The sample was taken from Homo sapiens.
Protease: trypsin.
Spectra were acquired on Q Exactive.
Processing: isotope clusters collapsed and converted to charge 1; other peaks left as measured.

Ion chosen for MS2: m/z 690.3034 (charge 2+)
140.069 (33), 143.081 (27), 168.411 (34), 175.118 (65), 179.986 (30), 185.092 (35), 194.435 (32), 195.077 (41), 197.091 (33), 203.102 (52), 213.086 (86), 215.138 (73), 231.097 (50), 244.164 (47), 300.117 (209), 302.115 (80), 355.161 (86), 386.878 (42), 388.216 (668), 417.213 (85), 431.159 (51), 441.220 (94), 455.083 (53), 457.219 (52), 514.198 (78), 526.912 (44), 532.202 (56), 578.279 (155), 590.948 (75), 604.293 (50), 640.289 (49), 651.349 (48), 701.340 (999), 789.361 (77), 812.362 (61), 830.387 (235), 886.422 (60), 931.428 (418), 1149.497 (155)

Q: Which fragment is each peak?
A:
- y4+, 388.22
- y6+, 604.29
- y7+, 701.34
- y8+, 830.39
- y9+, 931.43
- y11+, 1149.50
- b2+, 231.10
- y8-H2O+, 812.36
- y9-H2O++, 457.22
- b2-H2O+, 213.09
- b3-H2O+, 300.12
- b4-H2O+, 431.16
- b5-H2O+, 532.20
- a2+, 203.10
- internal-PS, 185.09

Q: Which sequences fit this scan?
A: ETSMTEPSEPGSK
How sure: confident

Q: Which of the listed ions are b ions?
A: b2.

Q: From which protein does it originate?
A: G patch domain-containing protein 8 (GPATCH8, Q9UKJ3), residues 467 to 479.

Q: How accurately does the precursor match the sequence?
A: The calculated m/z equals 690.3034; accordingly, the error equals 0.0 ppm.